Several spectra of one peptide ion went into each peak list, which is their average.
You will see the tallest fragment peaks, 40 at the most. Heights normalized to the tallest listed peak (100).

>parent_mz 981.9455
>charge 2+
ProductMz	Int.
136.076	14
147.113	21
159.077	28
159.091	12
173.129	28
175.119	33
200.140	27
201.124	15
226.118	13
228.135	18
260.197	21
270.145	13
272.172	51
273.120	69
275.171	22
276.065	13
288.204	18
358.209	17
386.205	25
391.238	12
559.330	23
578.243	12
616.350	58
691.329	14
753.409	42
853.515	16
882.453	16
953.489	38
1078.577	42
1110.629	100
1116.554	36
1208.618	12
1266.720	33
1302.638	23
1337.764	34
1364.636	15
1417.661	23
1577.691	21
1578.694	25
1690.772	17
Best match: SANLC[Carbamidomethyl]DWYAEHGPAMLK (firm)
Modifications: carbamidomethylation on C5
Theoretical neutral mass: 1961.8764 Da
Intensity explained: 57%
Backbone bonds with an ion: 14 of 16
Protein: Succinate semialdehyde dehydrogenase [NAD(P)+] Sad (sad, P76149)
Position in protein: 93-109
Taxon: Escherichia coli
Order not fixed by the main ion series: S1-A2, P13-A14
Peak labels: 273.12 is b3, 616.35 is y6, 753.41 is y7, 953.49 is y9, 1116.55 is y10, 159.08 is b2, 200.14 is internal NL-CO, 386.21 is b4, 1578.69 is y13 iso1, 559.33 is y5, 1417.66 is y12, 1302.64 is y11, 147.11 is y1, 1577.69 is y13, 260.20 is y2, 228.14 is internal NL, 1690.77 is y14, 358.21 is a4, 882.45 is y8, 136.08 is imm. Y, 226.12 is internal GPA, 276.07 is internal C[Carbamidomethyl]D, 391.24 is y3, 159.09 is imm. W

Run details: The biological material was derived from Escherichia coli. Fragmentation by HCD.